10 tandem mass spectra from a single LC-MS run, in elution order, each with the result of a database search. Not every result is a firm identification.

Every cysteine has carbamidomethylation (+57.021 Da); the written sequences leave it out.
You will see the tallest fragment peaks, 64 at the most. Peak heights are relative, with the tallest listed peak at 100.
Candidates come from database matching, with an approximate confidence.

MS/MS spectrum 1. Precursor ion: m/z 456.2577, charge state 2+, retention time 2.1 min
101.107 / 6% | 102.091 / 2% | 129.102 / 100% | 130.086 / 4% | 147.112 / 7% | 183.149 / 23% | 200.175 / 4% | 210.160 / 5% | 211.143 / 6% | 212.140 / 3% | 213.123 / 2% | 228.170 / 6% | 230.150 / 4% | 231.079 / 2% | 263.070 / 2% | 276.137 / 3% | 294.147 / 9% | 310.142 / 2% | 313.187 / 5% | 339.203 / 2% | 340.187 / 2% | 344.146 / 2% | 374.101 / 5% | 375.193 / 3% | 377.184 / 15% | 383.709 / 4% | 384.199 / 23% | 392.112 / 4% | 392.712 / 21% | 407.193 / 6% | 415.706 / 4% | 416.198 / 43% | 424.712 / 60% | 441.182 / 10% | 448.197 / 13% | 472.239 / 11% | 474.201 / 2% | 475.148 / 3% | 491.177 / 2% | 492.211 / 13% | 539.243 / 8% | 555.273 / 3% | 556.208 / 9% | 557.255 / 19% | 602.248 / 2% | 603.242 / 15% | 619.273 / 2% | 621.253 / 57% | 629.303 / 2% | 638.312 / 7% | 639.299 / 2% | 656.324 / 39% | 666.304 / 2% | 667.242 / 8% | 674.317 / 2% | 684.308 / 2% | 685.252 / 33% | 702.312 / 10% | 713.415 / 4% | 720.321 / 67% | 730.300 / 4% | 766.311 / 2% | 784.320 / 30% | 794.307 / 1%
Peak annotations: -
Sequences that fit: no confident match

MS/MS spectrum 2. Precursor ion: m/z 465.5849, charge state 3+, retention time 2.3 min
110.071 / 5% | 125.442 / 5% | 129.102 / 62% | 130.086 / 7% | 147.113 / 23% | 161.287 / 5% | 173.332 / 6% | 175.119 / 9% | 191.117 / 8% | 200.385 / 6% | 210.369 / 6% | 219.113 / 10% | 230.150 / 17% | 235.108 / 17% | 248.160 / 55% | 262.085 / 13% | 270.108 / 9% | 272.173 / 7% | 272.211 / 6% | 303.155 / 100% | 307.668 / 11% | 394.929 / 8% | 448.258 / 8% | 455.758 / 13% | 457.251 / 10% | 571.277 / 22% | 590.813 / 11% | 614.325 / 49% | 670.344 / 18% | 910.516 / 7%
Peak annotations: 175.119 = y1, 272.173 = y2, 614.325 = y6, 307.668 = y6++, 910.516 = y9, 455.758 = y9++
Sequences that fit:
- KSPGDPAKPASSPR (0.85)
Mass error: +1.1 ppm
Backbone bonds with an ion: 4 of 13

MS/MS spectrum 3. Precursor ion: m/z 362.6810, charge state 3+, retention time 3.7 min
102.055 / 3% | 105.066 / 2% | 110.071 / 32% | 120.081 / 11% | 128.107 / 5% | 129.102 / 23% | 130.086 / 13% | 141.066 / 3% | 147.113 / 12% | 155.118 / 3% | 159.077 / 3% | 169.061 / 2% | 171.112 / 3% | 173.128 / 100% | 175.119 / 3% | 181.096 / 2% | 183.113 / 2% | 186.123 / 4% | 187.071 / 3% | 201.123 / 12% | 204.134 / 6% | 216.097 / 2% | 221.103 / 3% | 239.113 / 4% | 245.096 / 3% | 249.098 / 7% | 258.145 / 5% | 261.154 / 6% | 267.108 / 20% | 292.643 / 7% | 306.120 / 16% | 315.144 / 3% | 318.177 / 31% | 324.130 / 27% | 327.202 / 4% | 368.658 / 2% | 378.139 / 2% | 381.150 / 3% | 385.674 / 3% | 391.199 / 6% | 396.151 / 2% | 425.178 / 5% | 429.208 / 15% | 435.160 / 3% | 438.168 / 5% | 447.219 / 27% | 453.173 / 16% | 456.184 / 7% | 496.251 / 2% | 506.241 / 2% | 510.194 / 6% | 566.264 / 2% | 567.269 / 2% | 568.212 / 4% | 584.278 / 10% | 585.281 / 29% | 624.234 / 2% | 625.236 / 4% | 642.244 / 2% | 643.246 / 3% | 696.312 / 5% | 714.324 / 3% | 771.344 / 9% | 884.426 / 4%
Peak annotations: -
Sequences that fit: unidentified

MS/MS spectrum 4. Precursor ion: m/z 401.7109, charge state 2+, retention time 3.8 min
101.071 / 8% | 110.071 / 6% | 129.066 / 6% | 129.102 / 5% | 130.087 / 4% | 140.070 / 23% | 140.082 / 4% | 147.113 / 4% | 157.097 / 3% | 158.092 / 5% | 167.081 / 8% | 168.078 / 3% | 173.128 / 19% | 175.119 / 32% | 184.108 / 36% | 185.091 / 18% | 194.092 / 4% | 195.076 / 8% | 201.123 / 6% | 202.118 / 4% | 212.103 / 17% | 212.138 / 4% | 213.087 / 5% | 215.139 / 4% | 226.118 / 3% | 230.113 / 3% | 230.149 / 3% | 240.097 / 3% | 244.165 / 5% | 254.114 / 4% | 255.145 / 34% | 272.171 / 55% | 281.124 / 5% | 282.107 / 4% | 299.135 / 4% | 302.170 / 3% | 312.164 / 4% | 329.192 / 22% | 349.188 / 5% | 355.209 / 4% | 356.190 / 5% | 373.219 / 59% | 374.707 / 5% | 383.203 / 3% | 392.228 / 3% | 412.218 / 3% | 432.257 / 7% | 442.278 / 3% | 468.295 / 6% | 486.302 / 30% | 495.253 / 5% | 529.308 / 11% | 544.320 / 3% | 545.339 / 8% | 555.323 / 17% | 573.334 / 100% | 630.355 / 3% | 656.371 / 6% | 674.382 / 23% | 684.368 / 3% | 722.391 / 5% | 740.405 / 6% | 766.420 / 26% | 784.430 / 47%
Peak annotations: -
Sequences that fit: unidentified

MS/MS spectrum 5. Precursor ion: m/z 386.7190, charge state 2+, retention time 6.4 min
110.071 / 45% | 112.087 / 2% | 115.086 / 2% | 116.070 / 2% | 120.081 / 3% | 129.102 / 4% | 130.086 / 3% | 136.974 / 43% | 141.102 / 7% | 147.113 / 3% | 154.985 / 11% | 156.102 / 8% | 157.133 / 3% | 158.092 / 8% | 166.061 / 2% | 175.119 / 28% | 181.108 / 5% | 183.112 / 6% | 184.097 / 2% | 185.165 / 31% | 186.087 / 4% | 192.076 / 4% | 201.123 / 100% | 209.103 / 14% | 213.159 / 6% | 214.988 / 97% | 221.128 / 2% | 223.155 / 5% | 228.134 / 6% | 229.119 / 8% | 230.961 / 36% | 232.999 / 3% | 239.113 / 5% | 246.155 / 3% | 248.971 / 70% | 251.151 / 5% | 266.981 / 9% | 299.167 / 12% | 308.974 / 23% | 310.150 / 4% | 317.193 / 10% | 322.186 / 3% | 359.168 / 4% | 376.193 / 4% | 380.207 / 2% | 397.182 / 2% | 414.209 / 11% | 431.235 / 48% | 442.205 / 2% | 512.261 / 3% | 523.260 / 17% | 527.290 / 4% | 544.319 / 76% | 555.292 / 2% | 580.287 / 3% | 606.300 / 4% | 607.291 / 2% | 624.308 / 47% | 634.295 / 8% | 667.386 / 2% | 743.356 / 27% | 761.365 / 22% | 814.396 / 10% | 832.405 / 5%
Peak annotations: 175.119 = y1, 246.155 = y2, 317.193 = y3, 431.235 = y4, 544.319 = y5, 229.119 = b2, 158.092 = y1-NH3, 414.209 = y4-NH3, 201.123 = a2, 112.087 = immonium R-NH3
Sequences that fit:
- DIINAAR (0.80)

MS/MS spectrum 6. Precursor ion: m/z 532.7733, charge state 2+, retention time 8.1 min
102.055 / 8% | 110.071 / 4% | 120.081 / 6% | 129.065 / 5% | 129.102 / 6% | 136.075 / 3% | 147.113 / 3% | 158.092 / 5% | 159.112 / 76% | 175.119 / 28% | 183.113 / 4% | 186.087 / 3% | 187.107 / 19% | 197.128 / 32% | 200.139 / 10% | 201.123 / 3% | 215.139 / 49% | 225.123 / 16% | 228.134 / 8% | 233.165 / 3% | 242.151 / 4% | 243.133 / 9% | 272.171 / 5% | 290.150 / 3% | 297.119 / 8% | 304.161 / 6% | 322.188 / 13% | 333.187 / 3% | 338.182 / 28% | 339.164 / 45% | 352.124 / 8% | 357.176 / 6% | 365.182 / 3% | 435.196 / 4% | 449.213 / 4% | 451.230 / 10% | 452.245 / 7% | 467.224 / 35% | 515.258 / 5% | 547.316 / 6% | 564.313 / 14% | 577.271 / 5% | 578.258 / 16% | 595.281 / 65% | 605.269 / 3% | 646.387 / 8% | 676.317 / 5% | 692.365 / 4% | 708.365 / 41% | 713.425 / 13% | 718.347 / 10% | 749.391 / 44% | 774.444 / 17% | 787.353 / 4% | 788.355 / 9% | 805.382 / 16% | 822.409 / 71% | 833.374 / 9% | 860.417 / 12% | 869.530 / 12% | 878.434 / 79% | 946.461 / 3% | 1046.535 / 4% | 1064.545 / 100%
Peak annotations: 175.119 = y1, 338.182 = y2, 467.224 = y3, 595.281 = y4, 708.365 = y5, 822.409 = y6, 243.133 = b2, 357.176 = b3, 158.092 = y1-NH3, 449.213 = y3-H2O, 577.271 = y4-H2O, 578.258 = y4-NH3, 805.382 = y6-NH3, 225.123 = b2-H2O, 339.164 = b3-H2O, 452.245 = b4-H2O, 102.055 = a1, 215.139 = a2, 200.139 = int LN-CO, 228.134 = int LN, 242.151 = int LQ, 136.075 = immonium Y
Sequences that fit:
- ELNLQEYR (0.98)
Mass error: +2.1 ppm
Backbone bonds with an ion: 6 of 7

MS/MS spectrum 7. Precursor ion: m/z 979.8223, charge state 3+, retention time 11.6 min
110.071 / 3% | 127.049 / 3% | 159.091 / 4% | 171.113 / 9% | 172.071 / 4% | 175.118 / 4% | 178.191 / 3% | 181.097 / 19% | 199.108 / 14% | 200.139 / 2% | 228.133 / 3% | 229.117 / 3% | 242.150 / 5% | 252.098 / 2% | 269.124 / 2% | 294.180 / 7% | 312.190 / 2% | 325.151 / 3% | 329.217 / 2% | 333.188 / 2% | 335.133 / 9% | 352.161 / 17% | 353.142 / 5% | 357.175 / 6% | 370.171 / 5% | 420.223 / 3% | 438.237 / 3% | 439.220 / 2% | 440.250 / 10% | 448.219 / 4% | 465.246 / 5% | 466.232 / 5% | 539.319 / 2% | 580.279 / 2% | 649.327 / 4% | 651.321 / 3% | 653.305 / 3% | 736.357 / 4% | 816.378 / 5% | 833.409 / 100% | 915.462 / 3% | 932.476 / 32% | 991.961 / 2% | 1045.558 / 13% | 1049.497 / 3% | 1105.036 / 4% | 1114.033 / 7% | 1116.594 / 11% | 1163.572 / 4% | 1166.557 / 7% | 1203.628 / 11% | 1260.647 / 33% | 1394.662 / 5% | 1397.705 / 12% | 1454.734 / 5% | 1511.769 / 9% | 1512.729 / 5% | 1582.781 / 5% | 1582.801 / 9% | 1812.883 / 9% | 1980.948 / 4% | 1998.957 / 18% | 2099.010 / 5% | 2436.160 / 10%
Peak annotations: -
Sequences that fit: not identified

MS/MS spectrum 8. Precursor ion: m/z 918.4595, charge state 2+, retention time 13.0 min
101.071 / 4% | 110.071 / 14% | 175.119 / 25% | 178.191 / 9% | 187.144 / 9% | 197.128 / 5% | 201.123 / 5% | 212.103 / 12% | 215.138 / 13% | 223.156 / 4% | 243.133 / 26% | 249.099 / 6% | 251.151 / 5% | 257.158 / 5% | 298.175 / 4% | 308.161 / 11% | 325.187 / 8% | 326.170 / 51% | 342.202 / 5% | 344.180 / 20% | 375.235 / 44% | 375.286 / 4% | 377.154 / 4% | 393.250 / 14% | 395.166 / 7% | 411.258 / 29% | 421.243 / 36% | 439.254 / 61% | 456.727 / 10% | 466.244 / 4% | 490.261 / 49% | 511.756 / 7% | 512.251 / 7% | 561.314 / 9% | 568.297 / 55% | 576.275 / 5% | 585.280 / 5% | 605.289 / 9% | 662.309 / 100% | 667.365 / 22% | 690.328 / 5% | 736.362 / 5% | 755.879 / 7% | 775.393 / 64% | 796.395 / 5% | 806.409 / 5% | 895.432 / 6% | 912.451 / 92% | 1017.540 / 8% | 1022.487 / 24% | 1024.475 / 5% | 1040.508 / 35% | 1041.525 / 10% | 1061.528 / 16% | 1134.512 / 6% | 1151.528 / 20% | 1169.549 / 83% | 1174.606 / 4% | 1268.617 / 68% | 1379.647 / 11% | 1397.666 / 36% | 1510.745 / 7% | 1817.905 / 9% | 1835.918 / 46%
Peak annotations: -
Sequences that fit: no peptide assigned

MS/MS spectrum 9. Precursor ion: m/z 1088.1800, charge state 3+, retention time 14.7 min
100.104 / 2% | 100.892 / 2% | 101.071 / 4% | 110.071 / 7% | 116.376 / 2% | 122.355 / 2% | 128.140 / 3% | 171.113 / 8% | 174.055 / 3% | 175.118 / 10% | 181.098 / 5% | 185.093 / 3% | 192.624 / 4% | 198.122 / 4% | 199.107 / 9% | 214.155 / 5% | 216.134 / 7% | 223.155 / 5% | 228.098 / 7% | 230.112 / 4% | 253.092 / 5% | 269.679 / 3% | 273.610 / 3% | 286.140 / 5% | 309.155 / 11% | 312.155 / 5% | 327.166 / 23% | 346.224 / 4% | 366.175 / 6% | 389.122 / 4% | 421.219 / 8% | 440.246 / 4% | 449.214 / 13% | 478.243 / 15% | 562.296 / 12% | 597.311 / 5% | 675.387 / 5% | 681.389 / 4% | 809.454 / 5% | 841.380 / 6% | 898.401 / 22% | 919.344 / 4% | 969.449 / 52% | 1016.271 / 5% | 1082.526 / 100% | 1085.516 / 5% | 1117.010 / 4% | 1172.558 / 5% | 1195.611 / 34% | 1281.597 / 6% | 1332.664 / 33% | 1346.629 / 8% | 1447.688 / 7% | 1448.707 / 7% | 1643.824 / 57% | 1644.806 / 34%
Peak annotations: -
Sequences that fit: no peptide assigned

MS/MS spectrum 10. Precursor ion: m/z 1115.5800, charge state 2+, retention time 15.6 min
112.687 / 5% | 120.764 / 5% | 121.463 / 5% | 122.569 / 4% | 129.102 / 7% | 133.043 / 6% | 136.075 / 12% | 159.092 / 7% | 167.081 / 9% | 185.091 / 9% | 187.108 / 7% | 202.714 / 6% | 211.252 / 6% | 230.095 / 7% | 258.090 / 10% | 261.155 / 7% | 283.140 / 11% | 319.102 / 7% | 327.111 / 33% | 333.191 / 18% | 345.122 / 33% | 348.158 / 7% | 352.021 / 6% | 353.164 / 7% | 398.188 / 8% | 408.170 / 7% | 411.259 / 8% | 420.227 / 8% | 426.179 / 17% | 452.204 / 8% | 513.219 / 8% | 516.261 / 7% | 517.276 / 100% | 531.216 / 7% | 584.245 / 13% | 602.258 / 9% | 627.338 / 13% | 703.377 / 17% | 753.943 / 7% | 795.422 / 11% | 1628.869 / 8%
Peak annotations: 333.191 = y2, 420.227 = y3, 517.276 = y4, 703.377 = y6, 1628.869 = y15, 258.090 = b2, 345.122 = b3, 531.216 = b5, 602.258 = b6, 129.102 = y1-H2O, 327.111 = b3-H2O, 426.179 = b4-H2O, 584.245 = b6-H2O, 133.043 = a1, 230.095 = a2, 167.081 = int PS-H2O, 185.091 = int PS, 187.108 = int SV, 411.259 = int PSLI, 627.338 = int PSLITD, 159.092 = immonium W
Sequences that fit:
- CPSVSAPSLITDSVISVPSWK (0.90)
Mass error: +4.6 ppm
Backbone bonds with an ion: 8 of 20

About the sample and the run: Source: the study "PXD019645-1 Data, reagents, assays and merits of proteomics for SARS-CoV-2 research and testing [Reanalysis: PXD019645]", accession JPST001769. Enzymatic digestion was performed using trypsin. Tandem mass spectra were obtained on Orbitrap Fusion Lumos.